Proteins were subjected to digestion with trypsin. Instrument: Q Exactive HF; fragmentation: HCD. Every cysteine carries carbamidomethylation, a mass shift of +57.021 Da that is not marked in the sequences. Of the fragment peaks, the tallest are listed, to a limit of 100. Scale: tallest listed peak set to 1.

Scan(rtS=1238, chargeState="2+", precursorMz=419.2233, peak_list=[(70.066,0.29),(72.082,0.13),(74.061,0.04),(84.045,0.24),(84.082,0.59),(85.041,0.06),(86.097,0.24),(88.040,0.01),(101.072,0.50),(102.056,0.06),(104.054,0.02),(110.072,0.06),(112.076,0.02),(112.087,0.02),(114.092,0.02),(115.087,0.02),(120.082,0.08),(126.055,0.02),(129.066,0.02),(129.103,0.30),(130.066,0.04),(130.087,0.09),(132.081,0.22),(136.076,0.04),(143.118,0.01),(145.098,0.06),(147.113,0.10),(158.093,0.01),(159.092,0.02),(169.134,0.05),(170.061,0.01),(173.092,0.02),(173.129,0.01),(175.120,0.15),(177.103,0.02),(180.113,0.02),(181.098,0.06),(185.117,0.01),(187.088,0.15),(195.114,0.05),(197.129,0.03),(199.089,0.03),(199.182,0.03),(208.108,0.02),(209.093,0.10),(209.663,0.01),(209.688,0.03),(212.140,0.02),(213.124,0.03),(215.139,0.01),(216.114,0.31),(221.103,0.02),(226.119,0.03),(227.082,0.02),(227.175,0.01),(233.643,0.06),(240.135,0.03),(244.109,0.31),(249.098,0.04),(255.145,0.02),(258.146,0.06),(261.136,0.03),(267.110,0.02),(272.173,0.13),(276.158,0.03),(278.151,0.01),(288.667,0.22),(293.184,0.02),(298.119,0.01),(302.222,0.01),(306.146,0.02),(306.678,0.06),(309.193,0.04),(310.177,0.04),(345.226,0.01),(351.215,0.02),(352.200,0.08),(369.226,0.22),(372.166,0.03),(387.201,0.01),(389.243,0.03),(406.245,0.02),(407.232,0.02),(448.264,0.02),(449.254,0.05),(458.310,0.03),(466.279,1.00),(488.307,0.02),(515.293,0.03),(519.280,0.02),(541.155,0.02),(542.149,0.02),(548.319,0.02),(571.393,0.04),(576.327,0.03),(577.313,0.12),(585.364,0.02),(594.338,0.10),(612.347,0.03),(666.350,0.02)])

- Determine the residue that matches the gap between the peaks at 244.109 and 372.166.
  Subtraction gives 128.057, which matches the residue mass of glutamine (Q) (128.059).

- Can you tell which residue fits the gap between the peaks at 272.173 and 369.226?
  The gap amounts to 97.053; the matching residue is proline (P) at residue mass 97.053.

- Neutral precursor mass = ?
  (m/z − 1.00728) × 2 = 836.432 Da.

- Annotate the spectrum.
  Imm-P 70.066, Imm-Q-NH3 84.045, Imm-Q 101.072, Imm-R-NH3 112.087, y1-NH3 158.093, Imm-W 159.092, y1 175.120, a2 216.114, y4²⁺ 233.643, b2 244.109, y2-NH3 255.145, y2 272.173, y3-H2O 351.215, y3-NH3 352.200, y3 369.226, b3 372.166, y4-NH3 449.254, y4 466.279, y5-NH3 577.313, y5 594.338

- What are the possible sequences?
  GWQPPPR (prob. 99%)